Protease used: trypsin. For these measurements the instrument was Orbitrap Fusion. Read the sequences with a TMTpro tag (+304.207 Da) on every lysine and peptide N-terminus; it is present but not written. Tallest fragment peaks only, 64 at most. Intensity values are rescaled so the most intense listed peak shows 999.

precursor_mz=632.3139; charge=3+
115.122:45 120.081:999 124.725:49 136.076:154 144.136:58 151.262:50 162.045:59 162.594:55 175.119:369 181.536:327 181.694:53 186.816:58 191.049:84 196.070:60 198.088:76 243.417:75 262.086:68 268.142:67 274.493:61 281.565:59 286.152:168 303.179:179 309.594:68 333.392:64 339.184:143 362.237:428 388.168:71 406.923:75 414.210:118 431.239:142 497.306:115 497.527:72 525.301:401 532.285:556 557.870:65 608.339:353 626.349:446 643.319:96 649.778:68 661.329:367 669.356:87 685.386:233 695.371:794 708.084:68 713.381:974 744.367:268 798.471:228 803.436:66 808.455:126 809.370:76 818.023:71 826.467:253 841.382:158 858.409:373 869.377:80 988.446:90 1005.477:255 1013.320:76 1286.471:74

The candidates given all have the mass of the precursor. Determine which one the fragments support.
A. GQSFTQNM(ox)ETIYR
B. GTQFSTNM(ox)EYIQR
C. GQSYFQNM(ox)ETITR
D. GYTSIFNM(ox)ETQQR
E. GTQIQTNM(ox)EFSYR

D
How many b and y ions does each candidate match? 2 for A, 3 for B, 2 for C, 10 for D and 2 for E.

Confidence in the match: near certain, 99%
Peaks accounted for: [(120.081, "immonium F"), (713.381, "b4"), (695.371, "b4-H2O"), (532.285, "y4"), (626.349, "b3"), (362.237, "b1"), (525.301, "b2"), (858.409, "y7-CH4SO"), (175.119, "y1"), (661.329, "y5"), (608.339, "b3-H2O"), (744.367, "y6-CH4SO"), (1005.477, "y8-CH4SO"), (826.467, "b5"), (685.386, "a4"), (798.471, "a5"), (303.179, "y2"), (286.152, "y2-NH3"), (136.076, "immonium Y"), (431.239, "y3"), (808.455, "b5-H2O"), (414.210, "y3-NH3"), (497.306, "a2"), (643.319, "y5-H2O"), (262.086, "int(NM(ox))")]